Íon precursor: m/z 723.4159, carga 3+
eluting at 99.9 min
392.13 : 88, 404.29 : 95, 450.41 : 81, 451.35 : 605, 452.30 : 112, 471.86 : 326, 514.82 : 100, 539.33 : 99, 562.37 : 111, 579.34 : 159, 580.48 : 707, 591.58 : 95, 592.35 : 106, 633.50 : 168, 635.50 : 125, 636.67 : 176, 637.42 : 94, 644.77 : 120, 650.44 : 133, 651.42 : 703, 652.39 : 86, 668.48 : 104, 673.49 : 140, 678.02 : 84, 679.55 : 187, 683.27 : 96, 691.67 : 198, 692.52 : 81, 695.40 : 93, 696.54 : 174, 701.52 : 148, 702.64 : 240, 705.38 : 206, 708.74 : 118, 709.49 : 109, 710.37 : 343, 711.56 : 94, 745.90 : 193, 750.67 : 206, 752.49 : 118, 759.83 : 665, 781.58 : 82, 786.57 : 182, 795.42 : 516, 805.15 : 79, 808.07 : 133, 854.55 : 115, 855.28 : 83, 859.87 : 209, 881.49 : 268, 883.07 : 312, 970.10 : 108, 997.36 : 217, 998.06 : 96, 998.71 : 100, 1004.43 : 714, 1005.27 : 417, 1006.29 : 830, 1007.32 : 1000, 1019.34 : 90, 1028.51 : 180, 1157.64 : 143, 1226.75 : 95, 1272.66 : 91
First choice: [TMTpro]-VYTLSVSGDRLIVGTAGR 90%
Elemental formula: C89[13C]7H163N25[15N]2O29
Precursor mass error: -1.2 ppm
Bond coverage: 8 of 17
Protein match: Mitotic checkpoint protein BUB3 (BUB3, O43684)
Organism: Homo sapiens
Measured neutral mass: 2167.226 Da
Stretches of unproven order: V1-T3, S5-D9, G14-G17
Ions assigned: y4 or b1 404.29 | y9^2 471.86 | a2 539.33 | b3 668.48 | y7 673.49 | b4 781.58 | y8 786.57 | b12^2 805.15 | b13^2 854.55 | y17^2 or b14^2 883.07 | b17^2 998.06 | b9 1226.75

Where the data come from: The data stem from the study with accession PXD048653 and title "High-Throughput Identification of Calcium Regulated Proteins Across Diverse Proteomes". Sample origin: Homo sapiens. Recorded for this sample: strain: HEK293T; material: cell lysate, soluble fraction after heating; treatment: thermal gradient 42-62 °C (PISA); fraction: 2. The sample was digested using trypsin. Fragment spectra were generated by CID and measured on Orbitrap Eclipse. Fragments were measured at unit resolution, so match them within 0.5 m/z.